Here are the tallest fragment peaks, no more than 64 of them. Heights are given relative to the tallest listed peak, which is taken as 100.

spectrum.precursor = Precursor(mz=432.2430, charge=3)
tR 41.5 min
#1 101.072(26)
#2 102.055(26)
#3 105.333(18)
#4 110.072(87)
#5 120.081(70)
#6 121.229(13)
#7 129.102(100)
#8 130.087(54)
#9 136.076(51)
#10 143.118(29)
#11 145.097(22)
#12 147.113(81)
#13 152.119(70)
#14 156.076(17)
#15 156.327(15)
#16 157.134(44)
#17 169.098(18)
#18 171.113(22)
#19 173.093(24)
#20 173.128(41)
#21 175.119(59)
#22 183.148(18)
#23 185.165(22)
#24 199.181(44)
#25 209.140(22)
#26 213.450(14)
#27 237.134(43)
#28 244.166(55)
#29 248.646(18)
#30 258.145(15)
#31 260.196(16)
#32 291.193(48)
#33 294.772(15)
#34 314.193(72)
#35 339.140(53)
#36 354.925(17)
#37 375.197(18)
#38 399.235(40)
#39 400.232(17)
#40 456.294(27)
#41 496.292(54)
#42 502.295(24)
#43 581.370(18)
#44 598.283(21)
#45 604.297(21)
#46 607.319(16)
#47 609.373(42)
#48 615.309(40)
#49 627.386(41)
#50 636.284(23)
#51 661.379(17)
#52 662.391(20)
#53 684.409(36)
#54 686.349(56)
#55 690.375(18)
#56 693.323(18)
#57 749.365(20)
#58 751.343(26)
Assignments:
* 147.113 = y(1)
* 244.166 = y(2)
* 615.309 = y(5)
* 686.349 = y(6)
* 399.235 = b(3)
* 496.292 = b(4)
* 248.646 = b(4)^2+
* 609.373 = b(5)
* 129.102 = y(1)-H2O
* 130.087 = y(1)-NH3
* 598.283 = y(5)-NH3
* 662.391 = b(6)-H2O
* 581.370 = a(5)
* 101.072 = imm Q
* 102.055 = imm E
* 400.232 = b(3) 13C
Candidate: LREPIAQDQPK (secure)
Elemental formula: C56H95N17O18
Neutral mass: 1293.707 Da
Order not shown by the fragments: L1-E3, Q7-Q9

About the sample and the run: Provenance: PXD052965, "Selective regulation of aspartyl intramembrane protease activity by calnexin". The material is from Mus musculus. Experimental condition: material: testis; treatment: immunoprecipitation with anti-SPPL2c beads; extract: 0.5% DDM lysate, on-bead tryptic digest. Digestion protease: trypsin. These spectra were measured on Q Exactive HF.